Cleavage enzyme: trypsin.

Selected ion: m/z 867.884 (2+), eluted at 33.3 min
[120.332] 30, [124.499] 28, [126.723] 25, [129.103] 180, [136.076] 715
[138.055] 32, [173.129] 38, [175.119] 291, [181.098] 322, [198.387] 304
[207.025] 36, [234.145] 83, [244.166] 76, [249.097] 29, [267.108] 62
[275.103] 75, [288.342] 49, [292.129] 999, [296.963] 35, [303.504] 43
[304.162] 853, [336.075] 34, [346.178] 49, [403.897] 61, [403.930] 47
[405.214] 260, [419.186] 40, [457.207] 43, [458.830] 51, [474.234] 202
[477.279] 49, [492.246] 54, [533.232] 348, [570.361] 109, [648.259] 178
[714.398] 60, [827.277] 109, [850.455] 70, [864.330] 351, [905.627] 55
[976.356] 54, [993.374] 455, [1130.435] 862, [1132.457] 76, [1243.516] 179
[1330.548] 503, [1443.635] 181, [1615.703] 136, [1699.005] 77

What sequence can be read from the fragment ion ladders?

For the precursor at m/z 867.884 in charge state 2+, the neutral mass is 1733.753 Da.

With water plus a proton (19.018) as the starting point, the y ladder from the C-terminus reads:
y1 175.119: +156.101 = R
y2 304.162: +129.043 = E
y3 419.186: +115.024 = D
y4 533.232: +114.046 = N
y5 648.259: +115.027 = D
y7 864.330: +216.071 = a mass that would fit D + T, or E + S
y8 993.374: +129.044 = E
y9 1130.435: +137.061 = H
y10 1243.516: +113.081 = L/I
y11 1330.548: +87.032 = S
y12 1443.635: +113.087 = L/I
What is left from the last y ion to MH+: 291.13 = a mass that would fit Q + Y

b series, read from the N-terminus, starting from a proton (1.007):
b2 292.129: +291.122 = a mass that would fit Q + Y
b3 405.214: +113.085 = L/I
b4 492.246: +87.032 = S

Result: <291.122>LSLHE<216.071>DNDER, incomplete where a mass is shown. Read L as L or I.

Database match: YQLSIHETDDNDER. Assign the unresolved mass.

The gap of 291.122 is YQ, calculated 291.122.
The gap of 216.071 is TD, calculated 216.075.
Whole peptide: calculated 1733.749 Da, measured 1733.753.

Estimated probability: 99%
Peak assignments:
| m/z | ion |
|---|---|
| 136.076 | Imm-Y |
| 175.119 | y1 |
| 249.097 | internal HE-H2O |
| 267.108 | internal HE |
| 275.103 | b2-NH3 |
| 292.129 | b2 |
| 304.162 | y2 |
| 405.214 | b3 |
| 419.186 | y3 |
| 474.234 | b4-H2O |
| 492.246 | b4 |
| 533.232 | y4 |
| 648.259 | y5 |
| 864.330 | y7 |
| 976.356 | y8-NH3 |
| 993.374 | y8 |
| 1130.435 | y9 |
| 1243.516 | y10 |
| 1330.548 | y11 |
| 1443.635 | y12 |